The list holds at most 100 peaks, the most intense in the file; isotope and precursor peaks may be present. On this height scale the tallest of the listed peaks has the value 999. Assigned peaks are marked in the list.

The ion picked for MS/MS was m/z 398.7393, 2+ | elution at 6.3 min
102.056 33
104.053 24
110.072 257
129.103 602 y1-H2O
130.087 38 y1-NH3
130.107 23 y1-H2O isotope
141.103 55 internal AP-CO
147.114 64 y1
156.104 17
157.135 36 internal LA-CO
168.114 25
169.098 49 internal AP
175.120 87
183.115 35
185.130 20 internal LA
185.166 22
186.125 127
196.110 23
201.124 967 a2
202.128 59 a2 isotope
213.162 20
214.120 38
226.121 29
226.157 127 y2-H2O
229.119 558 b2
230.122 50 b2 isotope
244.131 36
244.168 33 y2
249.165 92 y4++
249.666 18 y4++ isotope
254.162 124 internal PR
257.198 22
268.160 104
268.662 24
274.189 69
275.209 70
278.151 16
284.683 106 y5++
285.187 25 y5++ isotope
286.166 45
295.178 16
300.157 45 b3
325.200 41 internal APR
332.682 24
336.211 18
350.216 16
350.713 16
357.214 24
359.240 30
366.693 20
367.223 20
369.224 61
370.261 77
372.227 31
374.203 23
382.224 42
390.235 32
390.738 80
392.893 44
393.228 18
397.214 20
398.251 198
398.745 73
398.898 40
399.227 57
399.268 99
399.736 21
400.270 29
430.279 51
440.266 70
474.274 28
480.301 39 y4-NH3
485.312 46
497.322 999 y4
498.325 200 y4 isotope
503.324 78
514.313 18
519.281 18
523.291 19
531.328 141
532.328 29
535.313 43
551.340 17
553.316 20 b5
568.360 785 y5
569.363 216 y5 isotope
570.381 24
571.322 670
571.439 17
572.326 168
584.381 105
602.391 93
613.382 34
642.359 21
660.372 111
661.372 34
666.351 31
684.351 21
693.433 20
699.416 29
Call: DLAPRPK
Probability correct: 0.80

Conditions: The sample is from Acididesulfobacillus acetoxydans. The sample: strain: DSM 29876; material: cells; medium: anoxic basal medium with glycerol and yeast extract; time: mid-exponential phase; treatment: sulfate as electron acceptor (20 mM sulfate). Enzyme used for proteolysis: trypsin. These are HCD spectra acquired on Orbitrap Exploris 480.